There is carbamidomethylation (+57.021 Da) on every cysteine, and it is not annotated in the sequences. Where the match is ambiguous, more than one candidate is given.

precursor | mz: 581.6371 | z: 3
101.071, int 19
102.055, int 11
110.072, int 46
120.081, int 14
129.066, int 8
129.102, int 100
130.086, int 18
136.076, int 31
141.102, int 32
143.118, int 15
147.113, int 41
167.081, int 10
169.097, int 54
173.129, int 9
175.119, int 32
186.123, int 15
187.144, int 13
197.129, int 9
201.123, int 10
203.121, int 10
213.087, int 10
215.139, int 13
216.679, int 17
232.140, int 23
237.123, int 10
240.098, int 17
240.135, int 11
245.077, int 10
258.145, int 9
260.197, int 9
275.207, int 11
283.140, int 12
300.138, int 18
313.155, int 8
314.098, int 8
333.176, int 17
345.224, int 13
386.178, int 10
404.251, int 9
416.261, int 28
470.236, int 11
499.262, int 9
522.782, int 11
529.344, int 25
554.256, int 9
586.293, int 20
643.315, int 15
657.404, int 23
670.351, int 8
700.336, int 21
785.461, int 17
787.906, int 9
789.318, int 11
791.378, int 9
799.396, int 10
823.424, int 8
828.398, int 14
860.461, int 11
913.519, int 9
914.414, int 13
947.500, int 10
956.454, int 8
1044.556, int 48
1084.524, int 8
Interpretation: PAMVDGKPSLEVDEKK - confident, 99%
PTMs: none
Molecular formula: C75H127N19O26S
Precursor mass error: -1.5 ppm
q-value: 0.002
Neutral mass: 1741.889 Da
Order not shown by the fragments: V4-K7, S9-D13
Annotated peaks:
147.11	y1 +K
275.21	y2 +K
404.25	y3 +E
947.50	y8
1044.56	y9 +P
522.78	y9 2+
787.91	y14 2+
823.42	y15 2+ +A
169.10	b2 +PA
300.14	b3 +M
129.10	y1-H2O
130.09	y1-NH3
141.10	a2
102.06	immonium E

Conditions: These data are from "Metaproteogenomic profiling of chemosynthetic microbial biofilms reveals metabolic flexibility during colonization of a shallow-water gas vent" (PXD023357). Proteins extracted in Laemmli buffer with DTT, sonication, 95 °C, then urea; SDS-PAGE in-gel tryptic digest; label-free nanoLC-MS/MS on C18 with Q Exactive HF, data-dependent top-20 HCD; X!Tandem search against metagenomes. Sample conditions: organism: microbial mat metagenome (Epsilon- and Gammaproteobacteria); material: filamentous microbial biofilm; setting: shallow-water marine gas vent, about 3 m depth; extract: total protein, Laemmli buffer and urea, in-gel trypsin digest; method: label-free nanoLC-MS/MS, C18, Q Exactive HF, data-dependent acquisition. Enzymatic digestion was performed using trypsin.